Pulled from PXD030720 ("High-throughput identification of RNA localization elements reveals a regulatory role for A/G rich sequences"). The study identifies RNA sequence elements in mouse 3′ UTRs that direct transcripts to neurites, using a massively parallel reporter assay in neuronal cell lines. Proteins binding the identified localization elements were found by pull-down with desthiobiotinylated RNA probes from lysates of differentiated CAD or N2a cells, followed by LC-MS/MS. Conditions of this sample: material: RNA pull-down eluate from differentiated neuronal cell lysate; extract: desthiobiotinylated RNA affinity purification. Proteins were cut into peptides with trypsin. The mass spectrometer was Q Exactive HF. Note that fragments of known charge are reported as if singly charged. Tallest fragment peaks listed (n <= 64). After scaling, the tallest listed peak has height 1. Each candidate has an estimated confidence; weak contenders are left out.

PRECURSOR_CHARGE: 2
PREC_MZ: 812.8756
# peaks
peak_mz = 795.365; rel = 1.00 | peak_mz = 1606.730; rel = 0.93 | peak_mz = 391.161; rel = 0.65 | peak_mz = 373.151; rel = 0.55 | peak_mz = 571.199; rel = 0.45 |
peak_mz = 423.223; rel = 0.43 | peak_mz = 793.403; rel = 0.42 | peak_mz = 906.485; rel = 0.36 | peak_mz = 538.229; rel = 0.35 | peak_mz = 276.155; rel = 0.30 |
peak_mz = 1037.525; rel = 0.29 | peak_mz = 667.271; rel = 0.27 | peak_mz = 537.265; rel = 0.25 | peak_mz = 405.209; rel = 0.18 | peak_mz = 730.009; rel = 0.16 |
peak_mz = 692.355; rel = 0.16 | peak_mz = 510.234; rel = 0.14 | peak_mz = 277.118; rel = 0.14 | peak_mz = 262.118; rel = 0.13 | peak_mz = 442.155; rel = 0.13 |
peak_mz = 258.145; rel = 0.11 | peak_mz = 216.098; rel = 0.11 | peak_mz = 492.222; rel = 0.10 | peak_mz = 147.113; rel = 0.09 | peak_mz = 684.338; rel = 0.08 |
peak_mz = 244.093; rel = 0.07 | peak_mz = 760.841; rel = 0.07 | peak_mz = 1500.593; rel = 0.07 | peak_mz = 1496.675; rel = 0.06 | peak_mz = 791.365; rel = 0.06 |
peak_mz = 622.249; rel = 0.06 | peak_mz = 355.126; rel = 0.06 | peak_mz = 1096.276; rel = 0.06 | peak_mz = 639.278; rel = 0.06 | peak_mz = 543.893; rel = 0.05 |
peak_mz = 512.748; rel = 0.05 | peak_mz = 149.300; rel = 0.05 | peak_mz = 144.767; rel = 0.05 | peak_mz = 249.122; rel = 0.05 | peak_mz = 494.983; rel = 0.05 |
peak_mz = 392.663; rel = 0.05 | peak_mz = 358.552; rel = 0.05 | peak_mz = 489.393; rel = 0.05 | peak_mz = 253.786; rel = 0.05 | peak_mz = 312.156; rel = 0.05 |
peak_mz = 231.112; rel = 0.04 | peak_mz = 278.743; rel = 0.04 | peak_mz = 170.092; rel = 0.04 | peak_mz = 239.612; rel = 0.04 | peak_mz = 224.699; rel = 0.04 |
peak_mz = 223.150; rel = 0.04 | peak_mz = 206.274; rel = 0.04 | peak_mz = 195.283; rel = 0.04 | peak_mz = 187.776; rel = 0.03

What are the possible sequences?
  QSENEMLTSTVNGSK (0.99)

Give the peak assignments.
147.113 y1, 405.209 y4, 692.355 y7, 793.403 y8, 906.485 y9, 1037.525 y10, 1496.675 y14, 216.098 b2, 442.155 b4-NH3, 571.199 b5-NH3

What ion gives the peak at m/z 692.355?
Ion y7 is the peak at m/z 692.355: the last 7 residues (STVNGSK), charge 1+.

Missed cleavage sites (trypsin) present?
Missed cleavages: none.

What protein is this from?
Proliferation marker protein Ki-67 (Mki67, E9PVX6), residues 1061 to 1075.